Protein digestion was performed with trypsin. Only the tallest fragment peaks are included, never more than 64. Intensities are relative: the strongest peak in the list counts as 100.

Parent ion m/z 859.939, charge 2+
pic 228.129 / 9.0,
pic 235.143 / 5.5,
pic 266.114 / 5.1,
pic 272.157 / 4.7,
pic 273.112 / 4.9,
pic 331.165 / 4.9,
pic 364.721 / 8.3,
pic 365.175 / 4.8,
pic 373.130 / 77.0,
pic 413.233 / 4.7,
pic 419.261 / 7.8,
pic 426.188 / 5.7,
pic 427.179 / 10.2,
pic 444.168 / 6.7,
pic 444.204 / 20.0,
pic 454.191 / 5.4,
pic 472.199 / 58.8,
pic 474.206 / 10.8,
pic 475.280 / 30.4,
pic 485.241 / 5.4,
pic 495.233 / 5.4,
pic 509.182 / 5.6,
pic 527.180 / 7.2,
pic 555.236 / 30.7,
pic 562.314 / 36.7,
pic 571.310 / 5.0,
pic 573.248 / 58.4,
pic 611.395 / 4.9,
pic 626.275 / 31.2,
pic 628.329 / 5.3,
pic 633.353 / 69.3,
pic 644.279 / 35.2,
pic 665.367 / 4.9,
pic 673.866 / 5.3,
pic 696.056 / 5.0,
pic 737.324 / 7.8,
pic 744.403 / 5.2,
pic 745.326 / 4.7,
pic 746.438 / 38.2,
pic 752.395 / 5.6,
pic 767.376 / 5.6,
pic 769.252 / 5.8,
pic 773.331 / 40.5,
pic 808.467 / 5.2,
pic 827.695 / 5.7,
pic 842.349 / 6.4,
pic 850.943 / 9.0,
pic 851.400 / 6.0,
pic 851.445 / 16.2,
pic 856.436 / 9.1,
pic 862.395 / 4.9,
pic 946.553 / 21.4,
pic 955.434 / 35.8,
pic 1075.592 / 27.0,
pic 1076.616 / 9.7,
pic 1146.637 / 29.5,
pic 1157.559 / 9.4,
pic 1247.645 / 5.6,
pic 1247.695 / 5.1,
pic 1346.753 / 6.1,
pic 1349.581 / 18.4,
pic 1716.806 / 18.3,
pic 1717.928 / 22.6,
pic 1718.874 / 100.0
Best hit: DGAEVTAESLLASGAISK (confident)
Cleavage: one end was not made by the enzyme
Fragment assignments: 272.157 is internal VTA; 373.130 is b4; 444.204 is a5; 454.191 is b5-H2O; 472.199 is b5; 475.280 is y5; 555.236 is b6-H2O; 562.314 is y6; 573.248 is b6; 626.275 is b7-H2O; 633.353 is y7; 644.279 is b7; 665.367 is y14-NH3 2+; 673.866 is y14 2+; 745.326 is a8; 746.438 is y8; 773.331 is b8; 842.349 is b9-H2O; 850.943 is parent-H2O 2+; 851.445 is parent-H2O 2+ iso1; 946.553 is y10; 955.434 is b10-H2O; 1075.592 is y11; 1146.637 is y12; 1157.559 is b12; 1247.695 is y13; 1346.753 is y14; 1718.874 is parent